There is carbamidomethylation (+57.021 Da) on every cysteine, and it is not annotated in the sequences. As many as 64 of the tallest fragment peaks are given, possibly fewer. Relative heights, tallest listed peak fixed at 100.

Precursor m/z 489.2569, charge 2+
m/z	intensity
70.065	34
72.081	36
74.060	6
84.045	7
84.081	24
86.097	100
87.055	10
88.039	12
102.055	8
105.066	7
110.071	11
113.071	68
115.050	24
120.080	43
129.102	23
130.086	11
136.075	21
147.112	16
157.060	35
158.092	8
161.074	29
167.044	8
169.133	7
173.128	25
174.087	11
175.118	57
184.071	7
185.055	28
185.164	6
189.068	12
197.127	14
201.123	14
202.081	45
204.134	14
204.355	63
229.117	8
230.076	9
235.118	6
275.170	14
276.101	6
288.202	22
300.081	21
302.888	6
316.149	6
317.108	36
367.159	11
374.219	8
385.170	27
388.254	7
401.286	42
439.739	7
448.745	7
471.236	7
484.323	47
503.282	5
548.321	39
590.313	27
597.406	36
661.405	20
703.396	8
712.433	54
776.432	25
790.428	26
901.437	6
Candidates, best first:
1. SNDLM(+15.99)LLR, firm
Chemical formula: C40H72N12O14S
Share of listed intensity explained: 45%
Precursor neutral mass: 976.499 Da
Fragment ions: [(86.097, "imm. L/I"), (87.055, "imm. N"), (88.039, "imm. D"), (158.092, "y1-NH3"), (174.087, "a2"), (175.118, "y1"), (184.071, "b2-H2O"), (185.055, "b2-NH3"), (202.081, "b2"), (288.202, "y2"), (300.081, "b3-NH3"), (317.108, "b3"), (401.286, "y3"), (484.323, "y4-CH4SO"), (548.321, "y4"), (597.406, "y5-CH4SO"), (661.405, "y5"), (712.433, "y6-CH4SO"), (776.432, "y6")]

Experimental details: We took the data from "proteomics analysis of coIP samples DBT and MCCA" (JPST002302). Sampled organism(s): Mus musculus. The sample: genotype: wild type; treatment: anti-MCCA antibody pull-down. The digestion used trypsin. Spectra were recorded on Q Exactive using HCD fragmentation.